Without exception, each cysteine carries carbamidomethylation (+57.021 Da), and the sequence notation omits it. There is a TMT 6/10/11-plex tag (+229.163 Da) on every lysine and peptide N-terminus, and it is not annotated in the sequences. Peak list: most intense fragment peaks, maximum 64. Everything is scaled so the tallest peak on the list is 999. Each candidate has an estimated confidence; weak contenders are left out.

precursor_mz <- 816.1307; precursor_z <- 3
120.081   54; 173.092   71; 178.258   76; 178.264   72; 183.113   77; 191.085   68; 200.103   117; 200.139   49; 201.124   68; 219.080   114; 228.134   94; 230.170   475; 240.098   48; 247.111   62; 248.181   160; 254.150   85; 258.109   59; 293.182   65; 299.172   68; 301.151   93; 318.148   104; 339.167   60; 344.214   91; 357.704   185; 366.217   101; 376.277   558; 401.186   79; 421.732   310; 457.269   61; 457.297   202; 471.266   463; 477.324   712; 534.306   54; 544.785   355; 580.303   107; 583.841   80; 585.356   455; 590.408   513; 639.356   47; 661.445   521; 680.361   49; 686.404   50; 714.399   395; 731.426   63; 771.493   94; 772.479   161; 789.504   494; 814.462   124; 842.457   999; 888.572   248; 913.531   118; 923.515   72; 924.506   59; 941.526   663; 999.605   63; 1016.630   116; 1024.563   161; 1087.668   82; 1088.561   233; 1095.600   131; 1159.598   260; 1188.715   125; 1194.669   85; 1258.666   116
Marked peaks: 842.457: b5, 477.324: y2, 941.526: b6, 376.277: y1, 661.445: y4, 590.408: y3, 789.504: y5, 230.170: cleaved tag, 585.356: b3, 714.399: b4, 1159.598: b8, 888.572: y6, 1088.561: b7, 457.297: b2, 1024.563: b7-CH4SO, 772.479: y5-NH3, 1095.600: b8-CH4SO, 1188.715: y9, 814.462: a5, 913.531: a6, 200.103: internal AQ, 1258.666: b9, 1016.630: y7, 219.080: internal M(ox)A, 318.148: internal VM(ox)A, 228.134: internal QV, 771.493: y5-H2O, 301.151: internal TAQ, 344.214: b1, 1194.669: b9-CH4SO, 1087.668: y8, 183.113: internal VT-H2O, 923.515: b6-H2O, 173.092: internal TA, 201.124: internal VT, 299.172: internal AQV, 191.085: internal M(ox)A-CO, 999.605: y7-NH3, 247.111: internal VM(ox), 924.506: b6-NH3, 258.109: internal QE, 686.404: a4, 200.139: internal QV-CO, 240.098: internal QE-H2O
Ranked matches:
  NLQEQVM(ox)AVTAQVQALTK	99%
PTMs: oxidation on M7 | Chemical formula: C100[13C]8H186N26[15N]2O33S | Monoisotopic mass: 2445.3667 Da | Explained intensity: 79% | Backbone bonds with an ion: 17 of 17 | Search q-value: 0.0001 | Protein match: Neuroguidin (Ngdn, G3HDG3) | Location: 20-37 | Protein's organism: Cricetulus griseus | Precursor neutral mass: 2445.370 Da | Residues the ladder does not order: none

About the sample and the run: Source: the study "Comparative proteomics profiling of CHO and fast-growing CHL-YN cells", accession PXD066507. The sample is from Cricetulus griseus. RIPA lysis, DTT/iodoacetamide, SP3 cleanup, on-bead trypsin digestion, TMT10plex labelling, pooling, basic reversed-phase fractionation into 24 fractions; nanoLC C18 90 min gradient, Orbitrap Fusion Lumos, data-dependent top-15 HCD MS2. The sample: tmt channels: CHO-K1-IgG cells, CHL-YN-IgG cells, lung tissue (triplicates); fraction: 24. Peptides were produced with trypsin as the protease. Mass spectrometer Orbitrap Fusion Lumos, fragmentation HCD.